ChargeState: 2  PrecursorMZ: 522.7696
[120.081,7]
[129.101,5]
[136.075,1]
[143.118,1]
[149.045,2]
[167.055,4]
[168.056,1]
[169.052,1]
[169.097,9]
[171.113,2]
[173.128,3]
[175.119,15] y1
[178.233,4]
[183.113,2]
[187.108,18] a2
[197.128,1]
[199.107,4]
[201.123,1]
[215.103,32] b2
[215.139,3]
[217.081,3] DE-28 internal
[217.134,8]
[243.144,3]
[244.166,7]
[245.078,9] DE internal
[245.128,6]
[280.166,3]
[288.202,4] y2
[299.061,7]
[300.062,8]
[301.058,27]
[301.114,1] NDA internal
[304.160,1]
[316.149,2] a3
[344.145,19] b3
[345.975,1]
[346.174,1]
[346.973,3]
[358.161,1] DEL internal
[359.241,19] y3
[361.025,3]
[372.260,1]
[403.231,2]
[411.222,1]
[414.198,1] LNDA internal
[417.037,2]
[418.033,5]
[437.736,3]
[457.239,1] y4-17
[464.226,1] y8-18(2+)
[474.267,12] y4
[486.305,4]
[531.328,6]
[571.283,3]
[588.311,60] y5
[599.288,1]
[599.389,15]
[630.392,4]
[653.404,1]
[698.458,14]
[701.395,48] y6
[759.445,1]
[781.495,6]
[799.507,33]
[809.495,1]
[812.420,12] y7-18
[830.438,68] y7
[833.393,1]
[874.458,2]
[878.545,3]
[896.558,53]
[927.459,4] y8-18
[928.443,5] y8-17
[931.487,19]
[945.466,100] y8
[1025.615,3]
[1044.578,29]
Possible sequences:
  VDELNDAIR (confidence 99%)
Modified residues: none
Molecular formula: C43H73N13O17
Monoisotopic mass: 1043.5247 Da
Error: -0.1 ppm
Share of listed intensity explained: 56%
Cleavages seen: 8 of 8
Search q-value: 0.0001
Order not shown by the fragments: none

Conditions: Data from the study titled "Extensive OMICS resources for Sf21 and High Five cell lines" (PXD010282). Species listed for the study: Spodoptera frugiperda and Trichoplusia ni. The sample: strain: High Five; material: cells; extract: tryptic peptides, high pH reversed-phase prefractionated; method: MaxQuant Andromeda peak list, HCD FTMS. Proteolytic enzyme: trypsin. The software merged each recognised isotope cluster into one peak at charge 1.